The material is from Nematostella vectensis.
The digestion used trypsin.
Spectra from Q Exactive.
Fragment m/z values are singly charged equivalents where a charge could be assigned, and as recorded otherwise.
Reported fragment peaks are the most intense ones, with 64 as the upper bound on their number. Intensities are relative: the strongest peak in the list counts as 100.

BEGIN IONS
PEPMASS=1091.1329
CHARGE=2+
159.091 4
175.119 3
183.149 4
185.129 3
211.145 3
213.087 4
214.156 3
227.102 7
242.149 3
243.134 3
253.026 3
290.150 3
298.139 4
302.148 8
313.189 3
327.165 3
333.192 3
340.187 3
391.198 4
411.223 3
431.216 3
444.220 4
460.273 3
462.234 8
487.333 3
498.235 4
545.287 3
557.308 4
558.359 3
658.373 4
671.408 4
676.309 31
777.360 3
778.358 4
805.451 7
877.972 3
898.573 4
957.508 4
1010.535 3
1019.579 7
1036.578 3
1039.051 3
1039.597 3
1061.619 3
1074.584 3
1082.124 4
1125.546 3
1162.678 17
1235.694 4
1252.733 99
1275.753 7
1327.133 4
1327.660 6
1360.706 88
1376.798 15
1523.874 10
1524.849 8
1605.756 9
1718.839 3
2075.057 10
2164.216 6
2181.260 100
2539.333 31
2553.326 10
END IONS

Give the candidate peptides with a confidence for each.
KVSTELFTLTYGALVAQLVK
Confidence in the match: very high, 99%

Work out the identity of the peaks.
b2-NH3 at 211.145 | y4 at 487.333 | b5 at 545.287 | y5 at 558.359 | b6 at 658.373 | b7 at 805.451 | y9 at 898.573 | b9 at 1019.579 | y10 at 1061.619 | parent-H2O++ at 1082.124 | y11 at 1162.678 | y12 at 1275.753 | y13 at 1376.798 | y14 at 1523.874 | b14 at 1524.849

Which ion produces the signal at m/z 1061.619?
Assignment for m/z 1061.619: y10, i.e. the last 10 residues (YGALVAQLVK), charge 1+.

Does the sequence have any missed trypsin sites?
1 left uncut: after K1.

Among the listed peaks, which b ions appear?
b5, b6, b7, b9 and b14.

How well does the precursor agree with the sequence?
The theoretical value, m/z 1091.1301, yields a relative error of +2.6 ppm.